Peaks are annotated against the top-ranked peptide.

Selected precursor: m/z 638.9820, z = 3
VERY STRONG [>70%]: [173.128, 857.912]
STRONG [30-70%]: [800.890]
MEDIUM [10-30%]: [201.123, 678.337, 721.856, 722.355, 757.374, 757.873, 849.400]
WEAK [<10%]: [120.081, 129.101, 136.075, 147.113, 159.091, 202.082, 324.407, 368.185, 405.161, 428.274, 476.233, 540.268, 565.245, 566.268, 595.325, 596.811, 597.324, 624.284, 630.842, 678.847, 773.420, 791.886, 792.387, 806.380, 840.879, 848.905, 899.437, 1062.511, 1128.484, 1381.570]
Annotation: y3 +RPR 428.274, y8²⁺ 540.268, y9²⁺ +L 596.811, y10²⁺ +Y 678.337, y11²⁺ +S 721.856, y12²⁺ +A 757.374, y13²⁺ +S 800.890, y14²⁺ +N 857.912, b2 +SL 201.123, y7-NH3 899.437, y13-H2O²⁺ 791.886, y14-H2O²⁺ 848.905, y14-NH3²⁺ 849.400, a2 173.128, internal NS 202.082, immonium Y 136.075, y11²⁺ isotope 722.355, y12²⁺ isotope 757.873, y13-H2O²⁺ isotope 792.387
Best candidate: SLNSASYLYEVMERPR
Conf.: firm, 99%
Other candidates: none close
Chemical formula: C83H131N23O27S
Mass error: -3.3 ppm
From protein: Chondroitin sulfate proteoglycan 4 (CSPG4, Q6UVK1)
Position in protein: 926-941
Species: Homo sapiens
Precursor neutral mass: 1913.924 Da
Residues the ladder does not order: S1-L2, Y9-E13, R14-R16

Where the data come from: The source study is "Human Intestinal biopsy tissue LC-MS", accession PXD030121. Origin (species): Homo sapiens. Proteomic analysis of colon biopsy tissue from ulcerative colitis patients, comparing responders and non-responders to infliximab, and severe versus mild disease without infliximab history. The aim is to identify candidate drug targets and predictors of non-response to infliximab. Sample details: material: colon biopsy tissue; clinical group: severe ulcerative colitis; treatment: none (no infliximab history). Protein cleavage by trypsin. MS instrument: Orbitrap Exploris 480 | fragmentation: HCD.